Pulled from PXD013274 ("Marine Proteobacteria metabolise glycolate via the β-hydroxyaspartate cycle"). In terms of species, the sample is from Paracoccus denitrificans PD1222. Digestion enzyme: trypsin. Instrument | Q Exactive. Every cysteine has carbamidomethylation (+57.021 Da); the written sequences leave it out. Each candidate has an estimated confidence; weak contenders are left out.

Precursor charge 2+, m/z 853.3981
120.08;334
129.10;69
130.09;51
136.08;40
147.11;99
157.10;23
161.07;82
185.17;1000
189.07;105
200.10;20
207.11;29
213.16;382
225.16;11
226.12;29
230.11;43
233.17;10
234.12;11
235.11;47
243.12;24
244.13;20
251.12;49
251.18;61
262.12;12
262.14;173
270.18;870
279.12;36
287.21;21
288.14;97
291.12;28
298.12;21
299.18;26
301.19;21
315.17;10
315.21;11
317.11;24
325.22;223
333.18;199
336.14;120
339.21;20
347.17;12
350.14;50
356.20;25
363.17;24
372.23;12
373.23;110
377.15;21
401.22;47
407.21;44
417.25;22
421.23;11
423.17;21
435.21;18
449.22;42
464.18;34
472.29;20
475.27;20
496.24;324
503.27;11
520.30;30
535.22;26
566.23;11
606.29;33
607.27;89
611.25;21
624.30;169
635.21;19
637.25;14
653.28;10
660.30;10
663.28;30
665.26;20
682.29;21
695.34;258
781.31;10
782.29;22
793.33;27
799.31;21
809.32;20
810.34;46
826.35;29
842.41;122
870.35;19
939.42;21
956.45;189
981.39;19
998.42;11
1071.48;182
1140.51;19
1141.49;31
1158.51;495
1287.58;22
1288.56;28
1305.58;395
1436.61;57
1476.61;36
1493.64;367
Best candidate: LVGMFSDNFAQYADK [high, 99%]
Modifications: none
Formula: C77H112N18O24S
Mass error: -0.1 ppm
Matched intensity: 85%
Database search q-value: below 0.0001
Taxon: Paracoccus denitrificans
Order not shown by the fragments: L1-V2
Fragment assignments: 120.08 = immonium F, 129.10 = y(1)-H2O, 130.09 = y(1)-NH3, 136.08 = immonium Y, 147.11 = y(1), 157.10 = int VG, 161.07 = int GM-CO, 185.17 = a(2), 189.07 = int GM, 200.10 = int AQ, 207.11 = int FS-CO, 213.16 = b(2), 234.12 = int NF-CO, 235.11 = int FS, 244.13 = y(2)-H2O, 251.12 = int MF-CO, 262.12 = int NF, 262.14 = y(2), 270.18 = b(3), 279.12 = int MF, 288.14 = int VGM, 315.17 = y(3)-H2O, 317.11 = int SDN, 333.18 = y(3), 336.14 = int GMF, 347.17 = int FAQ, 350.14 = int FSD, 363.17 = int AQY, 373.23 = a(4), 377.15 = int DNF, 401.22 = b(4), 423.17 = int GMFS, 435.21 = int VGMF, 464.18 = int FSDN, 496.24 = y(4), 606.29 = y(5)-H2O, 607.27 = y(5)-NH3, 624.30 = y(5), 695.34 = y(6), 842.41 = y(7), 939.42 = y(8)-NH3, 956.45 = y(8), 1071.48 = y(9), 1141.49 = y(10)-NH3, 1158.51 = y(10), 1287.58 = y(11)-H2O, 1288.56 = y(11)-NH3, 1305.58 = y(11), 1436.61 = y(12), 1476.61 = y(13)-NH3, 1493.64 = y(13)